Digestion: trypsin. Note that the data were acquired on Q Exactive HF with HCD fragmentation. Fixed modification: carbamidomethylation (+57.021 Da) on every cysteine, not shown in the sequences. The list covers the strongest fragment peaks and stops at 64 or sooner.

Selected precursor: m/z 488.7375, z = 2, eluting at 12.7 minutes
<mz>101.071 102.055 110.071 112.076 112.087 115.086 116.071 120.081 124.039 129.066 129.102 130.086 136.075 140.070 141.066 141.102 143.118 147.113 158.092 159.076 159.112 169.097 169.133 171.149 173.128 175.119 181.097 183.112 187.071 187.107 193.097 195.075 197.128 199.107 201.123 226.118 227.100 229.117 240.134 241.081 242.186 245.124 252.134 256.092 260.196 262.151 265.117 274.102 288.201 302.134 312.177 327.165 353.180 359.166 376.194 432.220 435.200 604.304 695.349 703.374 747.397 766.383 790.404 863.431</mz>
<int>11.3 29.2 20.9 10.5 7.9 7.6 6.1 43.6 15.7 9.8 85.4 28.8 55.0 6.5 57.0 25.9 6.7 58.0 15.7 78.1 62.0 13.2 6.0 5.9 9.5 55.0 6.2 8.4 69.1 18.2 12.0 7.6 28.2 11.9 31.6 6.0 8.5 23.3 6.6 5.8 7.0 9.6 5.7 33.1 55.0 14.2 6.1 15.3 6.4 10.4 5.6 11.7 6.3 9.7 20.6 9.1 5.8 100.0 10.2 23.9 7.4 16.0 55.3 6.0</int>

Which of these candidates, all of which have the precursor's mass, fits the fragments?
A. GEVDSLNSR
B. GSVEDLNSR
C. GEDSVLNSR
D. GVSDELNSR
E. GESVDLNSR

Candidate E.

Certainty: 99%
Peak labels: 102.06: imm(E), 112.09: imm(R-NH3), 158.09: y1-NH3, 159.08: a2, 175.12: y1, 187.07: b2, 245.12: y2-NH3, 256.09: b3-H2O, 262.15: y2, 274.10: b3, 302.13: int. SVD, 359.17: y3-NH3, 376.19: y3, 604.30: y5, 703.37: y6, 790.40: y7